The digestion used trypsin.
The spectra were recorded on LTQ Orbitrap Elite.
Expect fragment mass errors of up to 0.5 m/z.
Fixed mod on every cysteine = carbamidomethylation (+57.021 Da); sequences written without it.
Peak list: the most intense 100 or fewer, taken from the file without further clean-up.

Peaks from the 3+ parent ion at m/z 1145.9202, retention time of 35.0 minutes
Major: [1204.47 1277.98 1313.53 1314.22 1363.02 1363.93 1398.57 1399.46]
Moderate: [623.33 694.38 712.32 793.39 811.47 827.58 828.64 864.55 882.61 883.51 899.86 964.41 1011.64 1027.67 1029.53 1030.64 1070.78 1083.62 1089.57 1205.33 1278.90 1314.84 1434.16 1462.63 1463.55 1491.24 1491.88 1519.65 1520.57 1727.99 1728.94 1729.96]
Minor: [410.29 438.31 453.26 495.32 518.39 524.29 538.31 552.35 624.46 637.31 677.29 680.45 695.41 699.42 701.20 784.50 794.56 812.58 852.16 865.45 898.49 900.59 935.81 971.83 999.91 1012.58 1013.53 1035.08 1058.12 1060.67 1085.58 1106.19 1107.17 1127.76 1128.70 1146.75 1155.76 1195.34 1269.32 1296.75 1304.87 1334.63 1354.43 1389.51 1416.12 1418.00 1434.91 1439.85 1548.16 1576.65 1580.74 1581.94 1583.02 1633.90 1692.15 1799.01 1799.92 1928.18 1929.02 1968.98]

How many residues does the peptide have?
Peptide length = 40 residues.

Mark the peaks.
y7	827.58
y9 +AE	1027.67
y17	1727.99
y18 +A	1799.01
y22^2+	1035.08
y23^2+ +A	1070.78
y24^2+ +A	1106.19
y25^2+ +V	1155.76
y26^2+ +P	1204.47
y27^2+ +F	1277.98
y28^2+ +A	1313.53
y29^2+ +V	1363.02
y30^2+ +A	1398.57
y31^2+ +A	1434.16
y32^2+ +G	1462.63
y33^2+ +G	1491.24
y38^3+	1089.57
b11	712.32
b12 +V	811.47
b13 +A	882.61
b14 +F	1029.53
b17 +PVA	1296.75
b8-18	495.32
b9-18	552.35
b10-18	623.33
b11-18	694.38
b12-18	793.39
y17^2+ or b13-18	864.55
b10-18 iso1	624.46
b11-18 iso1	695.41
b12-18 iso1	794.56
b12 iso1	812.58
y7 iso1	828.64
b14 iso1	1030.64
y17 iso1	1728.94
y18 iso1	1799.92

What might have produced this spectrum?
- GLGGGGGGGAAVAFPVAAAAGAAPSGASATEAEPPKTEKK (99%)

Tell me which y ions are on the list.
y7, y9, y17, y18, y22, y23, y24, y25, y26, y27, y28, y29, y30, y31, y32, y33 and y38.

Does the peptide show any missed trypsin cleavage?
The sequence shows 2: after K36 and K39.

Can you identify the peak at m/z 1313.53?
At m/z 1313.53: y28^2+, corresponding to the last 28 residues (AFPVAAAAGAAPSGASATEAEPPKTEKK), charge 2+.

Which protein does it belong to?
60S ribosomal protein-like (Tb07.26A24.780, Q57X71), residues 70 to 109.